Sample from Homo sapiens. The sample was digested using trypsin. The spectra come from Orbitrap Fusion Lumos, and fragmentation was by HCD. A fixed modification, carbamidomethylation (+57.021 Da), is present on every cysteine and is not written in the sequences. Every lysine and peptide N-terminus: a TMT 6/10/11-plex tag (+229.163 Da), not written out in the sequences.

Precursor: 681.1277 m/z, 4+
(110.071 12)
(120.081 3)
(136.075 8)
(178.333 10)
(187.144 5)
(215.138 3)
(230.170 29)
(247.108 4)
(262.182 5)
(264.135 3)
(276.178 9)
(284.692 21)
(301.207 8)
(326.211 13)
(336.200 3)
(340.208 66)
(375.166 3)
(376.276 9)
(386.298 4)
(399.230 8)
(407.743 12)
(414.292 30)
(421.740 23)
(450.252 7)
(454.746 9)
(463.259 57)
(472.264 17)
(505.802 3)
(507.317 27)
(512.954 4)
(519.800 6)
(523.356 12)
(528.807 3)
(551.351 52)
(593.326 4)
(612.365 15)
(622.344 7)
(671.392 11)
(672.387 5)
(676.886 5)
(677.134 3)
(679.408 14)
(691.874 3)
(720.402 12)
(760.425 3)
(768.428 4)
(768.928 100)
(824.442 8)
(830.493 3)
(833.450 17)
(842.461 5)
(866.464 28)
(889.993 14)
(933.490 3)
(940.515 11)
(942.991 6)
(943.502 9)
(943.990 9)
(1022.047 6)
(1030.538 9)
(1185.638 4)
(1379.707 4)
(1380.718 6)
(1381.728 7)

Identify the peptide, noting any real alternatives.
{"ALHQYTLEPSEKPFDMK": "secure"}

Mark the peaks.
* 110.071 = H immonium
* 120.081 = F immonium
* 136.075 = Y immonium
* 187.144 = int. TL-CO
* 215.138 = int. TL
* 230.170 = cleaved tag
* 276.178 = b3(2+)
* 301.207 = b1
* 340.208 = b4(2+)
* 376.276 = y1
* 386.298 = a2
* 414.292 = b2
* 421.740 = b5(2+)
* 463.259 = b6-H2O(2+)
* 472.264 = b6(2+)
* 507.317 = y2
* 512.954 = y9(3+)
* 519.800 = b7-H2O(2+)
* 523.356 = a3
* 528.807 = b7(2+)
* 551.351 = b3
* 593.326 = b8(2+)
* 612.365 = y6(2+)
* 622.344 = y3
* 671.392 = int. PSEK
* 676.886 = y7(2+)
* 679.408 = b4
* 720.402 = y8(2+)
* 768.928 = y9(2+)
* 824.442 = y10-H2O(2+)
* 833.450 = y10(2+)
* 866.464 = y5
* 889.993 = y11(2+)
* 940.515 = y12(2+)
* 1022.047 = y13(2+)
* 1185.638 = b8

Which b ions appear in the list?
b1, b2, b3, b4, b5, b6, b7 and b8.

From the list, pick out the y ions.
y1, y2, y3, y5, y6, y7, y8, y9, y10, y11, y12 and y13.

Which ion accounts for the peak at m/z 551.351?
Identity of m/z 551.351: b3 - the first 3 residues (ALH), charge 1+.

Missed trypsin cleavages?
There are none.